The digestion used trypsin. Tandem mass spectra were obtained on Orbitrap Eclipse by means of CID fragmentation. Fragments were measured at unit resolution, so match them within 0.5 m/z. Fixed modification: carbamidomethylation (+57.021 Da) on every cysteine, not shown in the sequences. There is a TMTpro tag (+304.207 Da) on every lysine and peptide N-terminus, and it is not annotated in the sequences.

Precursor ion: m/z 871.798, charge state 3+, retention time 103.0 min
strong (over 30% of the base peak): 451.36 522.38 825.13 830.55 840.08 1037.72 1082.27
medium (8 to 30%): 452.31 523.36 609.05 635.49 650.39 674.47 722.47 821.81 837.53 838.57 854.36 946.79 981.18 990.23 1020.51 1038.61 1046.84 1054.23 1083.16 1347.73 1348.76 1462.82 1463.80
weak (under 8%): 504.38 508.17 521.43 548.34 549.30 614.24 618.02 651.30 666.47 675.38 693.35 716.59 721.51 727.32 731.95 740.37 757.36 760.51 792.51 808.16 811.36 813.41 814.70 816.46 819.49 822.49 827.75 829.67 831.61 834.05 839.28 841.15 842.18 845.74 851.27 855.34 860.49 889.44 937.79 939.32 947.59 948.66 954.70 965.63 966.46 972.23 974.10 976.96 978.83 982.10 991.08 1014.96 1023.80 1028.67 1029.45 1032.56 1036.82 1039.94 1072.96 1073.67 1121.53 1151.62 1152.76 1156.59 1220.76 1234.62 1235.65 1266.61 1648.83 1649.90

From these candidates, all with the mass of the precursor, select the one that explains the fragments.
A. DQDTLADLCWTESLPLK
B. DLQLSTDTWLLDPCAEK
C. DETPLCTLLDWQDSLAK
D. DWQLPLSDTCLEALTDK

C, that is, DETPLCTLLDWQDSLAK. Match counts for b and y ions: 4 for A, 5 for B, 19 for C and 2 for D.

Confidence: firm, 99%
Peak labels:
mz,ion
451.36,y1
522.38,y2
635.49,y3
722.47,y4
837.53,y5
965.63,y6
1151.62,y7
1266.61,y8
549.30,b2
650.39,b3
860.49,b5
1020.51,b6
1121.53,b7
1234.62,b8
1347.73,b9
674.47,b9(2+)
1462.82,b10
731.95,b10(2+)
1648.83,b11
825.13,b11(2+)
946.79,b13(2+)
990.23,b14(2+)
1046.84,b15(2+)
1082.27,b16(2+)
504.38,y2-H2O
819.49,y5-H2O
609.05,b8-H2O(2+)
981.18,b14-H2O(2+)
1037.72,b15-H2O(2+)
452.31,y1 isotope
523.36,y2 isotope
651.30,b3 isotope
838.57,y5 isotope
966.46,y6 isotope
1152.76,y7 isotope
1235.65,b8 isotope
1348.76,b9 isotope
1463.80,b10 isotope
1649.90,b11 isotope